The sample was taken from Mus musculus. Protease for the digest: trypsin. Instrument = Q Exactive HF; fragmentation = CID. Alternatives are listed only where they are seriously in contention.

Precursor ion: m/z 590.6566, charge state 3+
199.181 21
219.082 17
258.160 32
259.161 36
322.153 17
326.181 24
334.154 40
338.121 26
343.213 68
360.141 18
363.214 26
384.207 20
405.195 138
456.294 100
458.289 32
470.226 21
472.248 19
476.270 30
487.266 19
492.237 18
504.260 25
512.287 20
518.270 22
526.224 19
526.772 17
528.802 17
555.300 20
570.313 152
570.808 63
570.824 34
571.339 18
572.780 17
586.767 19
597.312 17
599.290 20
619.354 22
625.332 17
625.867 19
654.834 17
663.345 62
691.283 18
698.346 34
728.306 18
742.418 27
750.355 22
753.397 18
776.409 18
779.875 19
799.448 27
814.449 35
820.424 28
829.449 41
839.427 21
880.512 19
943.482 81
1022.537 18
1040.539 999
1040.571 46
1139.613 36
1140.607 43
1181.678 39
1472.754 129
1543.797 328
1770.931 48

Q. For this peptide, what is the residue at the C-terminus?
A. Arginine [R].

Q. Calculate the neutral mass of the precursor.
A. 1768.948 Da, from (m/z − 1.00728) × 3.

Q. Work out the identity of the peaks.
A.
* 343.213 = y3
* 456.294 = y4
* 814.449 = y7
* 943.482 = y8
* 472.248 = y8²⁺
* 1040.539 = y9
* 1139.613 = y10
* 570.313 = y10²⁺
* 663.345 = y11²⁺
* 1472.754 = y12
* 1543.797 = y13
* 326.181 = y3-NH3
* 1022.537 = y9-H2O
* 654.834 = y11-NH3²⁺
* 820.424 = y14-NH3²⁺
* 199.181 = a2
* 334.154 = internal-FW
* 405.195 = internal-AFW
* 470.226 = internal-PEDK
* 504.260 = internal-AFWV
* 1140.607 = y10 M+1

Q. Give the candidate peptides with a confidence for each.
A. IIAFWVPEDKDIPAR
P(correct): 99%

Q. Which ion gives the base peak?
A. Peak m/z 1040.539 -> y9: the last 9 residues (PEDKDIPAR), charge 1+.

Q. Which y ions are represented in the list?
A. y3, y4, y7, y8, y9, y10, y11, y12 and y13.

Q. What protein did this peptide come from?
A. Eukaryotic translation initiation factor 3 subunit B (Eif3b, Q8JZQ9), residues 467 to 481.

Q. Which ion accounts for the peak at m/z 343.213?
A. Assignment for m/z 343.213: y3, i.e. the last 3 residues (PAR), charge 1+.